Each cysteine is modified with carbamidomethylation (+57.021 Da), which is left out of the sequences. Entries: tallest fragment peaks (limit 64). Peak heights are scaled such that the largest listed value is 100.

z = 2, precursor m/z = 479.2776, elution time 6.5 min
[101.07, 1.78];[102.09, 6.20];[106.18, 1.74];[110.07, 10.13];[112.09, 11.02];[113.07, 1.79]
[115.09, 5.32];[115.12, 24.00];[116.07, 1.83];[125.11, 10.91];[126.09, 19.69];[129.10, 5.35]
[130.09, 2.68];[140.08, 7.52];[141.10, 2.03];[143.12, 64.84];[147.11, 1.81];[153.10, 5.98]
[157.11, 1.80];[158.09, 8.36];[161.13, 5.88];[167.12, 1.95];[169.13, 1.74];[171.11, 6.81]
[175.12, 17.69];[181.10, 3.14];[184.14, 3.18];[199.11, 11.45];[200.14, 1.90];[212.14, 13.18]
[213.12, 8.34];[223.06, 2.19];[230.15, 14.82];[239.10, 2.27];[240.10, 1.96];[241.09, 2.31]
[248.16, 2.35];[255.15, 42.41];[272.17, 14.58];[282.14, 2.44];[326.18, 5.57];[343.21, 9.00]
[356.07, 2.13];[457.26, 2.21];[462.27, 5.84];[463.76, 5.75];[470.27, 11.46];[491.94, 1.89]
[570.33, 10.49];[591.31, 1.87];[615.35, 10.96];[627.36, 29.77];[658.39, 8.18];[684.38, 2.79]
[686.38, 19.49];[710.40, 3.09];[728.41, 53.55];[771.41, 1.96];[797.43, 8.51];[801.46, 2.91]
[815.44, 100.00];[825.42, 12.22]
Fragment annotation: 728.41 = y_6, 255.15 = y_2-NH3, 686.38 = b_6, 175.12 = y_1, 230.15 = b_2, 272.17 = y_2, 212.14 = b_2-H2O, 470.27 = precursor-H2O^2, 112.09 = R-NH3 immonium, 615.35 = b_5, 343.21 = y_3, 158.09 = y_1-NH3, 213.12 = b_2-NH3, 658.39 = a_6, 326.18 = y_3-NH3, 710.40 = y_6-H2O, 157.11 = y_1-H2O
Best candidate: KTR(+0.98)LDAPR (fairly confident)
PTMs: citrullination on R3 | Precursor mass error: +0.3 ppm | Explained intensity: 38% | Cleavages seen: 4 of 7 | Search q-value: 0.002 | Taxon: Homo sapiens | Neutral mass: 956.541 Da | Order not fixed by the main ion series: K1-T2, R3-D5

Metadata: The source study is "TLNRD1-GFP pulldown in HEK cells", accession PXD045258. The analysed material came from Homo sapiens. Conditions of this sample: strain: HEK293T; material: cell lysate; genotype: transient expression of GFP; treatment: GFP bait (control); medium: DMEM with 10% fetal bovine serum; extract: GFP-Trap pulldown. Enzyme: trypsin. The mass spectrometer used was Orbitrap Fusion Lumos, with HCD as the fragmentation method.